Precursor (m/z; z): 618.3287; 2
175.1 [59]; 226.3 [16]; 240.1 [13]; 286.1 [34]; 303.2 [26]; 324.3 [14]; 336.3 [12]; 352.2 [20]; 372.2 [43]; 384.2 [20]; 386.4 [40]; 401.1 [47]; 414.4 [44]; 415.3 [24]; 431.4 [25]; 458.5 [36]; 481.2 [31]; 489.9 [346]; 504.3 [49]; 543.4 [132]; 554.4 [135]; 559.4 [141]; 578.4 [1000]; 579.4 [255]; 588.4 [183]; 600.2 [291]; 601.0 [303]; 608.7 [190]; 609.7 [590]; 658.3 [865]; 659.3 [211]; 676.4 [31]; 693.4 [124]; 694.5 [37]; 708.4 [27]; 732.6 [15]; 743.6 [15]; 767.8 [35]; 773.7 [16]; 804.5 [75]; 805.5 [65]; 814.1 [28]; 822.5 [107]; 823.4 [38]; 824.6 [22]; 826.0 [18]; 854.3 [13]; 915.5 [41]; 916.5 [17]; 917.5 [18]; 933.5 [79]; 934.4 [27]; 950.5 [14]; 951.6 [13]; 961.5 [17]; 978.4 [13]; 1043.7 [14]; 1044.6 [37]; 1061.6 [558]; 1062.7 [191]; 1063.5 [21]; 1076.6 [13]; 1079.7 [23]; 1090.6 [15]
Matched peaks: 175.1 = y1 +R; 303.2 = y2 +K; 431.4 = y3 +Q; 578.4 = y4 +F; 693.4 = y5 +D; 822.5 = y6 +E; 489.9 = y7 2+ +R; 554.4 = y8 2+ +E; 543.4 = b4; 658.3 = b5 +D; 933.5 = b7 +FQ; 1061.6 = b8 +K; 676.4 = y5-NH3; 804.5 = y6-H2O; 915.5 = b7-H2O; 1044.6 = b8-NH3; 386.4 = a3; 609.7 = parent-H2O 2+; 579.4 = y4 13C; 659.3 = b5 13C; 694.5 = y5 13C; 823.4 = y6 13C; 934.4 = b7 13C; 1062.7 = b8 13C
Putative peptide: KEREDFQKR
Chance of being right: 0.99
Calculated mass: 1234.6418 Da | Precursor error: +0.8 ppm | Share of listed intensity explained: 72% | Backbone bonds with an ion: 8 of 8 | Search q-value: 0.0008 | From protein: SWI/SNF chromatin-remodeling complex subunit SWI1 (SWI1, P09547) | Precursor neutral mass: 1234.643 Da

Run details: Source species: Saccharomyces cerevisiae. Experimental condition: material: Snf2-GFP affinity purification; extract: GFP nanobody pull-down, in-gel trypsin digest. The digesting enzyme was trypsin. Run on Orbitrap Fusion. Fragment masses are of low resolution, good to about 0.5 m/z.